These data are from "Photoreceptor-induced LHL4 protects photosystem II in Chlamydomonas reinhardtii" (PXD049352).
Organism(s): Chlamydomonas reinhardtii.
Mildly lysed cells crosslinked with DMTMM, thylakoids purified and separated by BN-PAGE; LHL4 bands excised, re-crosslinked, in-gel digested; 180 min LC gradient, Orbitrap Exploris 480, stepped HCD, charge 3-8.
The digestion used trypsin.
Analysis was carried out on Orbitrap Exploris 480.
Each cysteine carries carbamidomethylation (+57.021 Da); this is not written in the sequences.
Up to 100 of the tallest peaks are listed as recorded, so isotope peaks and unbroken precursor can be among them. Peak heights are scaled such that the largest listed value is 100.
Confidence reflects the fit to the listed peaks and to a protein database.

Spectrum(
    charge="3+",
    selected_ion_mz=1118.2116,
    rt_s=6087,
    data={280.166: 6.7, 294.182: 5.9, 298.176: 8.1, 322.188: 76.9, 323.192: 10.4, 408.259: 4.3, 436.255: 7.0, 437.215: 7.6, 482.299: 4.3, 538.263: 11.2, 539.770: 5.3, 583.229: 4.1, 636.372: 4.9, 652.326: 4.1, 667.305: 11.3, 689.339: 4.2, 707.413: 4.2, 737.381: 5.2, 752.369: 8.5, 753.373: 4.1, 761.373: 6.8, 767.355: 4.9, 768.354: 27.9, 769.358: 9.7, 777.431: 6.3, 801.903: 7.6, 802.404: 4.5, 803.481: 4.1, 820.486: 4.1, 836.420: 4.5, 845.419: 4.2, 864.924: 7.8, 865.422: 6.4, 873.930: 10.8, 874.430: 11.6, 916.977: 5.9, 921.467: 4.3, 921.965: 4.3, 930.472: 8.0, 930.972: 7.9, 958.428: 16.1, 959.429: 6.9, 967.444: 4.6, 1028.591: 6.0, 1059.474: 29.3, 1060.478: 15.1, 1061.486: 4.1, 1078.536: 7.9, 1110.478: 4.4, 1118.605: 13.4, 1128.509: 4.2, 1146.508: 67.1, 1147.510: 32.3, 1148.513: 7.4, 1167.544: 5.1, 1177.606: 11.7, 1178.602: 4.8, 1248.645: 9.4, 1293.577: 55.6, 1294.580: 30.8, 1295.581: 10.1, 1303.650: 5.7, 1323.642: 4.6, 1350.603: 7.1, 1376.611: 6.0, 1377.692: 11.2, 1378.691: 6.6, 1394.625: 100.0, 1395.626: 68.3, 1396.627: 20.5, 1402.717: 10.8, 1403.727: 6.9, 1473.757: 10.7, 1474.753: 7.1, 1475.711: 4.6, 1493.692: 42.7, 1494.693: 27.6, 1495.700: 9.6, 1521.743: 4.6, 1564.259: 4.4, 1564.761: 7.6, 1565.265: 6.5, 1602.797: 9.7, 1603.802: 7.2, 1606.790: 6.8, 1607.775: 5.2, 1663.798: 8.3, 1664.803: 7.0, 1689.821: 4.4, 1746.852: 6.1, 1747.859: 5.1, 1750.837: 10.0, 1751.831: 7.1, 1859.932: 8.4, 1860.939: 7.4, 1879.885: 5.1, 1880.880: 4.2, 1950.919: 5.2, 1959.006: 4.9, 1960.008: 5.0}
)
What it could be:
1. GPAPLSLALAHCDVAESGLVTFSTW[+3.9949]TETDFR, 0.90
PTMs: oxidation to kynurenine on W25
Molecular formula: C148H226N38O49S
Calculated monoisotopic mass: 3351.6082 Da
Precursor error: +1.4 ppm
Matched intensity: 86%
Bond coverage: 22 of 30
Protein: Cytochrome b6-f complex iron-sulfur subunit, chloroplastic (petC, P49728)
Organism: Chlamydomonas reinhardtii
Residues the ladder does not order: G1-A3, P4-L5, S6-L7, L9-H11, C12-D13, F30-R31
Explained peaks: 280.166: internal PLS-H2O | 298.176: internal PLS | 322.188: y2+ | 323.192: y2+ iso1 | 408.259: a5+ | 436.255: b5+ | 437.215: y3+ | 482.299: internal PLSLA | 538.263: y4+ | 636.372: b7+ | 652.326: b13++ | 667.305: y5+ | 707.413: b8+ | 737.381: b15++ | 768.354: y6+ | 769.358: y6+ iso1 | 801.903: b16++ | 802.404: b16++ iso1 | 836.420: b17-H2O++ | 845.419: b17++ | 864.924: b18-H2O++ | 865.422: b18-H2O++ iso1 | 873.930: b18++ | 874.430: b18++ iso1 | 921.467: b19-H2O++ | 921.965: b19-H2O++ iso1 | 930.472: b19++ | 930.972: b19++ iso1 | 958.428: y7+ | 959.429: y7+ iso1 | 967.444: y17-NH3++ | 1028.591: b11+ | 1059.474: y8+ | 1060.478: y8+ iso1 | 1061.486: y8+ iso2 | 1146.508: y9+ | 1147.510: y9+ iso1 | 1148.513: y9+ iso2 | 1293.577: y10+ | 1294.580: y10+ iso1 | 1295.581: y10+ iso2 | 1303.650: b13+ | 1376.611: y11-H2O+ | 1394.625: y11+ | 1395.626: y11+ iso1 | 1396.627: y11+ iso2 | 1402.717: b14+ | 1403.727: b14+ iso1 | 1473.757: b15+ | 1474.753: b15+ iso1 | 1493.692: y12+ | 1494.693: y12+ iso1 | 1495.700: y12+ iso2 | 1564.259: y28++ | 1564.761: y28++ iso1 | 1565.265: y28++ iso2 | 1602.797: b16+ | 1603.802: b16+ iso1 | 1606.790: y13+ | 1663.798: y14+ | 1664.803: y14+ iso1 | 1689.821: b17+ | 1746.852: b18+ | 1747.859: b18+ iso1 | 1750.837: y15+ | 1751.831: y15+ iso1 | 1859.932: b19+ | 1860.939: b19+ iso1 | 1879.885: y16+ | 1880.880: y16+ iso1 | 1950.919: y17+ | 1959.006: b20+ | 1960.008: b20+ iso1